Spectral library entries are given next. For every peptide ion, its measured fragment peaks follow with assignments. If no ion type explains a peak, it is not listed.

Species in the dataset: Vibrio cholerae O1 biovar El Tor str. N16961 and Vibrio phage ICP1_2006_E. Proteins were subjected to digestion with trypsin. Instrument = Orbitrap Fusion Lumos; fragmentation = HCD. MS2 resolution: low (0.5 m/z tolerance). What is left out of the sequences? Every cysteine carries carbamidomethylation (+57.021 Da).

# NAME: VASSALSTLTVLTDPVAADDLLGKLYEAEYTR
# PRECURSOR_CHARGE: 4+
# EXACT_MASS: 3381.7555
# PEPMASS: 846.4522
Peak m/z	INTENSITY	Annotation
171.10	47	b2
416.08	24	b5
568.02	53	y4
639.31	27	y5
768.18	26	y6
830.36	24	b9
931.43	68	y7 or b10
964.00	28	y17^2
1012.67	100	y18^2
1044.33	81	y8
1045.39	51	y8 M+1
1229.52	77	y10
1342.43	47	y11
1456.75	27	b15
1756.61	38	y15
1757.78	25	y15 M+1
//
Estimated probability: 99%

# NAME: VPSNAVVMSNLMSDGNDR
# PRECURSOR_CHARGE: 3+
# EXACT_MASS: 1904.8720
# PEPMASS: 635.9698
Peak m/z	INTENSITY	Annotation
169.10	13	a2
175.05	46	y1
290.03	14	y2
398.12	32	b4
441.17	17	a5
444.11	17	y4-NH3
461.13	100	y4
462.04	16	y4 M+1
469.21	39	b5
568.20	41	b6
576.10	27	y5
663.13	69	y6
664.18	16	y6 M+1
667.29	30	b7
794.22	50	y7
//
Estimated probability: 99%

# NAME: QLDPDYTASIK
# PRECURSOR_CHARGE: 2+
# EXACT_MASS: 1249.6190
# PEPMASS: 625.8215
Peak m/z	INTENSITY	Annotation
129.01	61	y1-H2O
136.01	65	Imm-Y
214.09	100	a2
225.05	55	b2-NH3
242.10	27	b2 or y2-H2O
260.09	35	y2
339.10	62	b3-H2O
347.06	39	y3
418.11	43	y4
447.48	18	y8^2
519.16	45	y5
682.23	52	y6
797.24	71	y7
798.29	19	y7 M+1
894.35	72	y8
895.29	24	y8 M+1
//
Estimated probability: 99%